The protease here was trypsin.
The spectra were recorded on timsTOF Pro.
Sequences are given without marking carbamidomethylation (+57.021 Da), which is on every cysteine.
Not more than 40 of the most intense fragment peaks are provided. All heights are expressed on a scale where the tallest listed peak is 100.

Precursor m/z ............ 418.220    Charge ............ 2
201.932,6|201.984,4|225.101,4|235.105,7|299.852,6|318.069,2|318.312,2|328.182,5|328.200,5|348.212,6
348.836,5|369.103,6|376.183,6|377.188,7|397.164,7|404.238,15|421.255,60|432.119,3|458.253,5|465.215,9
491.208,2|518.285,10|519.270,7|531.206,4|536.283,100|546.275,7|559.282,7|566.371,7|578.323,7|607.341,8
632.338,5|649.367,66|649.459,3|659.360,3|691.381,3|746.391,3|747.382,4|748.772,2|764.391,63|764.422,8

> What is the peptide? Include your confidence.
ADLDFVR
Probability: 0.99

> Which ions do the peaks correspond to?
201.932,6 unknown|201.984,4 unknown|225.101,4 unknown|235.105,7 unknown|299.852,6 unknown|318.069,2 unknown|318.312,2 unknown|328.182,5 unknown|328.200,5 unknown|348.212,6 unknown
348.836,5 unknown|369.103,6 unknown|376.183,6 unknown|377.188,7 unknown|397.164,7 b4-H2O|404.238,15 unknown|421.255,60 y3|432.119,3 unknown|458.253,5 unknown|465.215,9 unknown
491.208,2 unknown|518.285,10 unknown|519.270,7 unknown|531.206,4 unknown|536.283,100 y4|546.275,7 unknown|559.282,7 unknown|566.371,7 unknown|578.323,7 unknown|607.341,8 unknown
632.338,5 y5-NH3|649.367,66 y5|649.459,3 unknown|659.360,3 unknown|691.381,3 unknown|746.391,3 y6-H2O|747.382,4 y6-NH3|748.772,2 unknown|764.391,63 y6|764.422,8 unknown

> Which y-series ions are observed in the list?
y3, y4, y5 and y6.

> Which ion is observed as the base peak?
m/z 536.283 is labelled y4, which refers to the last 4 residues (DFVR), charge 1+.

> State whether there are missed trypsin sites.
Count: 0.

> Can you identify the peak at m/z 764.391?
Identity of m/z 764.391: y6 - the last 6 residues (DLDFVR), charge 1+.